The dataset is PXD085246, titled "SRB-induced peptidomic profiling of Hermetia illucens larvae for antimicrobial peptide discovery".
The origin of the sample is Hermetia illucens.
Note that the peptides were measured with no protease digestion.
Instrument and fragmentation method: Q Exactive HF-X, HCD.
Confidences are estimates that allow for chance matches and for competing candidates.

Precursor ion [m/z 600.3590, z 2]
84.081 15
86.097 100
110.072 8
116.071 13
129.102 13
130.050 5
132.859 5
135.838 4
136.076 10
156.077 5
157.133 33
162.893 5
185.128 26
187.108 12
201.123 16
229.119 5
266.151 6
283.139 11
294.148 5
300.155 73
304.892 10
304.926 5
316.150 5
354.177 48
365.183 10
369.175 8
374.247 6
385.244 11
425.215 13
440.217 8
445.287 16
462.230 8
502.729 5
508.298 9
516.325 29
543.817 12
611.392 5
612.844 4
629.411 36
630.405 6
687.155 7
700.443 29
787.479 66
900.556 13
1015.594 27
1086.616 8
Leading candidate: IADLSALAARAK
Assignment confidence: almost certain
Runners-up: none found
Modified residues: none
Molecular formula: C52H94N16O16
Mass error: +0.1 ppm
Bond coverage: 9 of 11
Source protein: ATP synthase subunit b (HERILL_LOCUS6303, A0A7R8UNR4)
Location: 231-242
Protein's organism: Hermetia illucens
Measured neutral mass: 1198.703 Da
Stretches of unproven order: R10-K12
Fragment matches:
84.081	immonium K-NH3
86.097	immonium L/I
129.102	y1-H2O
157.133	a2
185.128	b2
201.123	y2-NH3
229.119	DL internal
300.155	b3
316.150	DLS internal
374.247	y3
385.244	LSAL internal
445.287	y4
508.298	y10^2
516.325	y5
543.817	y11^2
629.411	y6
700.443	y7
787.479	y8
900.556	y9
1015.594	y10
1086.616	y11